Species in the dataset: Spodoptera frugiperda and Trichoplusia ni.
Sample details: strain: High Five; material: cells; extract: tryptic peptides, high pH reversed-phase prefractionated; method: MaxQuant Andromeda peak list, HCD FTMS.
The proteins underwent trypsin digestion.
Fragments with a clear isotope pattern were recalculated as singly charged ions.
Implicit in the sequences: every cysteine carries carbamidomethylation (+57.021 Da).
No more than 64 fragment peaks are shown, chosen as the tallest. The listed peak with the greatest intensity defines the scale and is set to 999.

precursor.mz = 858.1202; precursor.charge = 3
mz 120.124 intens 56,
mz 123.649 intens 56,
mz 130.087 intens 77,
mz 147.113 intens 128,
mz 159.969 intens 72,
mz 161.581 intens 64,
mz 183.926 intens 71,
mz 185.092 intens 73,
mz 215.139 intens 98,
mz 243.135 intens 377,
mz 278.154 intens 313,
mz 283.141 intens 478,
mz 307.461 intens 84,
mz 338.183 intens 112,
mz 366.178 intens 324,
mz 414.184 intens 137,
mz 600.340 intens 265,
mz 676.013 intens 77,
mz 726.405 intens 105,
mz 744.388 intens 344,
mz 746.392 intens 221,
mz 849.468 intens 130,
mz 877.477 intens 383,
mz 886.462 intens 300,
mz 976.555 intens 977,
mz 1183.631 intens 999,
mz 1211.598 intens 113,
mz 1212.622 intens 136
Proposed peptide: HEVPLTSLVPAGGMPSIAAGSPINEK
Reliability: fairly confident
Other possibilities: none close
PTMs: none
Calculated monoisotopic mass: 2571.3367 Da
Precursor error: +0.8 ppm
Explained intensity: 71%
Bonds covered: 8 of 25
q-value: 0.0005
From protein: 2-oxoglutarate dehydrogenase, mitochondrial (LOC113495459, A0A7E5VP95)
Position in protein: 105-130
Neutral mass: 2571.339 Da
Residues whose order the peaks leave open: H1-V3, P4-L8, P10-M14, P15-I17, G20-S21, P22-E25
Peak identities: 1183.631 is y12, 976.555 is b9, 283.141 is internal-PAGG, 877.477 is b8, 744.388 is y7, 366.178 is b3, 886.462 is y9, 600.340 is y5, 414.184 is internal-PAGGM, 147.113 is y1, 338.183 is a3, 215.139 is internal-LT, 130.087 is y1-NH3, 185.092 is internal-PS